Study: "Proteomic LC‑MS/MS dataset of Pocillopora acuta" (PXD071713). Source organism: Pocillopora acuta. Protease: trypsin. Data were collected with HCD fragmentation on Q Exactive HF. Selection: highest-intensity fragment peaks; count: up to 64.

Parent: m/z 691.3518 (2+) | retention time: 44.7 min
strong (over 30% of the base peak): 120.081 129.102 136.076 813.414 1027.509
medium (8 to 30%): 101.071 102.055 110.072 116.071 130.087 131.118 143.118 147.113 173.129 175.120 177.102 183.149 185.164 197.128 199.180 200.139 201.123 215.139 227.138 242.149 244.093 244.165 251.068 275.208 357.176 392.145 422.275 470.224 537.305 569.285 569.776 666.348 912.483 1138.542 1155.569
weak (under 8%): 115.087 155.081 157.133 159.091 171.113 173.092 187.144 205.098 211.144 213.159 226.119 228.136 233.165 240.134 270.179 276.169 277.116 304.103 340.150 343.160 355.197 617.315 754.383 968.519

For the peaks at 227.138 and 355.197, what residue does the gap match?
It works out to 128.059, which fits glutamine (Q) (residue mass 128.059).

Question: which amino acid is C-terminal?
Lysine, K.

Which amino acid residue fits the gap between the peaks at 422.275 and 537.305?
Peak-to-peak difference 115.030; matches aspartate (D), residue mass 115.027.

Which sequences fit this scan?
(+42.01)-ALQDVFEDFKK - secure, 99%

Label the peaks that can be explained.
* 147.113 = y1
* 275.208 = y2
* 422.275 = y3
* 537.305 = y4
* 666.348 = y5
* 813.414 = y6
* 912.483 = y7
* 1027.509 = y8
* 1155.569 = y9
* 227.138 = b2
* 355.197 = b3
* 470.224 = b4
* 569.285 = b5
* 129.102 = y1-H2O
* 130.087 = y1-NH3
* 1138.542 = y9-NH3
* 569.776 = y9-NH3++
* 343.160 = internal QDV
* 357.176 = internal LQD
* 392.145 = internal FED
* 101.071 = immonium Q
* 102.055 = immonium E
* 120.081 = immonium F

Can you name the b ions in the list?
b2, b3, b4 and b5.

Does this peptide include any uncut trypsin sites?
Missed sites: 1, after K10.

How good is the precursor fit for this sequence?
Against the calculated m/z of 691.3535, the error is -2.5 ppm.

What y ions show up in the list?
y1, y2, y3, y4, y5, y6, y7, y8 and y9.